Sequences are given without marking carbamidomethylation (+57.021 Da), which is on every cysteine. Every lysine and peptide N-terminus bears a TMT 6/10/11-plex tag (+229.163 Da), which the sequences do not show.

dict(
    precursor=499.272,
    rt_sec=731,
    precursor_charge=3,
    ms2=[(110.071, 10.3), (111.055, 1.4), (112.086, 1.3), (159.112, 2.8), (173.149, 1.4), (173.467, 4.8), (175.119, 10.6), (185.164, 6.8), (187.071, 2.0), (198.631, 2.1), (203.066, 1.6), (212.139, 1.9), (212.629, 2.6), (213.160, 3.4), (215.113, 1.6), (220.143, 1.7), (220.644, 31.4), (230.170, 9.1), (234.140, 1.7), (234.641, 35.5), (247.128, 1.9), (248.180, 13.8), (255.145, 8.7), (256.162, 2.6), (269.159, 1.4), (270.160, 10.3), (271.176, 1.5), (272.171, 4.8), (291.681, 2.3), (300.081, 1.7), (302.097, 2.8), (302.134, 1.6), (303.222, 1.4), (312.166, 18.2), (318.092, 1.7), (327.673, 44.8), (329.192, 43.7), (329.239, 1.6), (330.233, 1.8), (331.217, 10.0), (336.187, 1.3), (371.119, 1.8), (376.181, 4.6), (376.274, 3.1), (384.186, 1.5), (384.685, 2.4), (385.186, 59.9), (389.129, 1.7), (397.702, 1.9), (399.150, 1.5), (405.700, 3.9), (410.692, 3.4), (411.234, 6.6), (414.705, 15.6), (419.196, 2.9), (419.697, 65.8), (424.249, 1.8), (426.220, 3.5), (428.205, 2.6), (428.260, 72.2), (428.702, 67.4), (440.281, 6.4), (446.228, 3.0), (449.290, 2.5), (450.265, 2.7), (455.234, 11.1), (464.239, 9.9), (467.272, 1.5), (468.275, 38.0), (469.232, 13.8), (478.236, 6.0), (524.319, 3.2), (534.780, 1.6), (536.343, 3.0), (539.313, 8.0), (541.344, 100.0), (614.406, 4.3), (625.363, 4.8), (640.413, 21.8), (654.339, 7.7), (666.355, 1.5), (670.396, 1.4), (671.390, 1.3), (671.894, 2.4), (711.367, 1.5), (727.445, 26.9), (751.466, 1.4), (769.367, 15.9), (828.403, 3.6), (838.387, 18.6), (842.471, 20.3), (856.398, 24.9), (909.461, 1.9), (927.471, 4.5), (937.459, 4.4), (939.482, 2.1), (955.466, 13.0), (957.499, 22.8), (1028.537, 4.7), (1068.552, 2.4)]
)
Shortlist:
* THADDSVLVGPR (0.99)
Chemical formula: C61[13C]4H107N18[15N]O21
Backbone bonds with an ion: 11 of 11
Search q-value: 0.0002
Ions assigned:
110.071: H immonium
112.086: R-NH3 immonium
175.119: y1
185.164: VL-CO internal
187.071: AD internal
203.066: DS internal
213.160: VL internal
230.170: tag ion
234.641: b2²⁺
255.145: y2-NH3
270.160: b3²⁺
271.176: y5²⁺
272.171: y2
300.081: DDS-H2O internal
302.097: ADD internal
302.134: DSV internal
303.222: a1
312.166: y3-NH3
318.092: DDS internal
327.673: b4²⁺
329.192: y3
331.217: b1
376.181: b5-H2O²⁺
385.186: b5²⁺
389.129: ADDS internal
411.234: y4-NH3
419.697: b6-H2O²⁺
428.260: y4
428.702: b6²⁺
440.281: a2
450.265: b2-H2O
468.275: b2
469.232: b7-H2O²⁺
478.236: b7²⁺
524.319: y5-NH3
534.780: b8²⁺
539.313: b3
541.344: y5
640.413: y6
654.339: b4
727.445: y7
769.367: b5
828.403: a6
838.387: b6-H2O
842.471: y8
856.398: b6
927.471: a7
937.459: b7-H2O
939.482: y9-H2O
955.466: b7
957.499: y9
1028.537: y10
1068.552: b8

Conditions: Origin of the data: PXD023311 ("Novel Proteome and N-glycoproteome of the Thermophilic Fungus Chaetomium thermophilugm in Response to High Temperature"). Sample source (organism): Thermochaetoides thermophila. Sample conditions: strain: CGMCC 3.17990; material: mycelium; medium: CCM medium; time: 3 days growth; temperature: 30, 50 and 55 °C mixed in one TMT set; fraction: 9. Cleavage enzyme: trypsin. Fragmentation was carried out by HCD, with Q Exactive Plus as the instrument.